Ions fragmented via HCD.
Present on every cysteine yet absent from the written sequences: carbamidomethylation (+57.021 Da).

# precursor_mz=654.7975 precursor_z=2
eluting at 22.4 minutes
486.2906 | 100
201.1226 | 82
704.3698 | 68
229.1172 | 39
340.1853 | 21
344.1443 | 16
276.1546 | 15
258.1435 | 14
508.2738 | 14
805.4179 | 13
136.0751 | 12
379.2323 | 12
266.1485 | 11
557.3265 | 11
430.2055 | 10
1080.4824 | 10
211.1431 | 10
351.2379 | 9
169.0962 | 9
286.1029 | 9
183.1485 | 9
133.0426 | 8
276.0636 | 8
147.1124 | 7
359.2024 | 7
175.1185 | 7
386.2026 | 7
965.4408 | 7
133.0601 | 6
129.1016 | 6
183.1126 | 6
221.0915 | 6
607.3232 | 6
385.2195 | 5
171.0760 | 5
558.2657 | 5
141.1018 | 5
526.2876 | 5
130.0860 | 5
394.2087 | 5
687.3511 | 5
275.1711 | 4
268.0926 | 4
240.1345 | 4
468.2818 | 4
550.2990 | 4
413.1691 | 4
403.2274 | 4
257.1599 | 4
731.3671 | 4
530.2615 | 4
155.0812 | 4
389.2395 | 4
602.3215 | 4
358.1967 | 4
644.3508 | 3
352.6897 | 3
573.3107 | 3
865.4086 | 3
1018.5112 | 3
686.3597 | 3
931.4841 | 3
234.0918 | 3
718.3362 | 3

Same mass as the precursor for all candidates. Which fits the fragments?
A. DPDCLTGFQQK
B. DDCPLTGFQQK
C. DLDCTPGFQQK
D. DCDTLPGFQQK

Best fit: C
Count of matched b and y ions: 5 for A, 5 for B, 12 for C and 8 for D.

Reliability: very strong, 99%
Peak annotations: 201.1226 -> a(2), 704.3698 -> y(6), 229.1172 -> b(2), 344.1443 -> b(3), 258.1435 -> y(2)-NH3, 805.4179 -> y(7), 430.2055 -> internal PGFQ, 1080.4824 -> y(9), 133.0426 -> Imm-C(cam), 276.0636 -> internal DC, 147.1124 -> y(1), 386.2026 -> y(3)-NH3, 965.4408 -> y(8), 129.1016 -> y(1)-H2O, 607.3232 -> y(5), 385.2195 -> y(3)-H2O, 558.2657 -> internal PGFQQ, 130.0860 -> y(1)-NH3, 394.2087 -> y(7)-H2O(2+), 687.3511 -> y(6)-NH3, 275.1711 -> y(2), 550.2990 -> y(4), 403.2274 -> y(3), 257.1599 -> y(2)-H2O, 155.0812 -> internal PG, 352.6897 -> y(6)(2+)